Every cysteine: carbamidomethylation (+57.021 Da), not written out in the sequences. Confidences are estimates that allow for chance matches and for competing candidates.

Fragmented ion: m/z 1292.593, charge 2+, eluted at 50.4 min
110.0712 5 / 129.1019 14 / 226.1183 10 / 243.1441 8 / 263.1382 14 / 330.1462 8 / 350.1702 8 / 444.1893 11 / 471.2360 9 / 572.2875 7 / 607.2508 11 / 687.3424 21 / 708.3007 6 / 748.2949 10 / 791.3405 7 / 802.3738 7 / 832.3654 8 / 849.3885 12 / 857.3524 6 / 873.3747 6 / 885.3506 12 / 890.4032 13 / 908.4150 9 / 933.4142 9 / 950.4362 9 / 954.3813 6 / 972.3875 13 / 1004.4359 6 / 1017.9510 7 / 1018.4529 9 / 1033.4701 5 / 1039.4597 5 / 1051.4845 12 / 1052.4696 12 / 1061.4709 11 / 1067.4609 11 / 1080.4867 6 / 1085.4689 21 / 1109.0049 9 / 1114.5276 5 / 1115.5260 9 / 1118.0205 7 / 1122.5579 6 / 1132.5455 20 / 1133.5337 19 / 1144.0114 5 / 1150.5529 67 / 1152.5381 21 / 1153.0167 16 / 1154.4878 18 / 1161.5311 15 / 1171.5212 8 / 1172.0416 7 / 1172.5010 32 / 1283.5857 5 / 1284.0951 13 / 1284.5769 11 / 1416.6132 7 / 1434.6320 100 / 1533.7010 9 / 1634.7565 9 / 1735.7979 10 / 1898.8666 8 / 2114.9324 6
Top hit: KNPMTNYTTVPQEFMDHSISPF
Est. probability: 99%
Mods: none
Calculated mass: 2583.1774 Da
From protein: Sulfotransferase 1A1 (SULT1A1, P50225)
Precursor neutral mass: 2583.171 Da
Order not fixed by the main ion series: K1-N2, P3-M4, P11-E13, P21-F22
Fragment ions: 110.07 (Imm-H) | 226.12 (b2-NH3) | 243.14 (b2) | 263.14 (y2) | 330.15 (int PMT) | 350.17 (y3) | 444.19 (int NPMT) | 471.24 (b4) | 572.29 (b5) | 607.25 (int PMTNY) | 687.34 (y6) | 708.30 (int PMTNYT) | 748.29 (int PQEFMD) | 802.37 (y7) | 832.37 (b7-NH3) | 849.39 (b7) | 933.41 (y8) | 950.44 (b8) | 1017.95 (b17(2+)) | 1018.45 (b17(2+) iso1) | 1033.47 (b9-H2O) | 1051.48 (b9) | 1052.47 (b18-H2O(2+)) | 1061.47 (b18(2+)) | 1080.49 (y9) | 1109.00 (b19-H2O(2+)) | 1118.02 (b19(2+)) | 1122.56 (a10) | 1132.55 (b10-H2O) | 1133.53 (b10-NH3) | 1150.55 (b10) | 1152.54 (b20-H2O(2+)) | 1153.02 (b20-NH3(2+)) | 1161.53 (b20(2+)) | 1171.52 (y20(2+)) | 1283.59 (precursor-H2O(2+)) | 1284.10 (precursor-NH3(2+)) | 1416.61 (y12-H2O) | 1434.63 (y12) | 1533.70 (y13) | 1634.76 (y14) | 1735.80 (y15) | 1898.87 (y16)

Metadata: Derived from Homo sapiens. Fragmentation mode: HCD.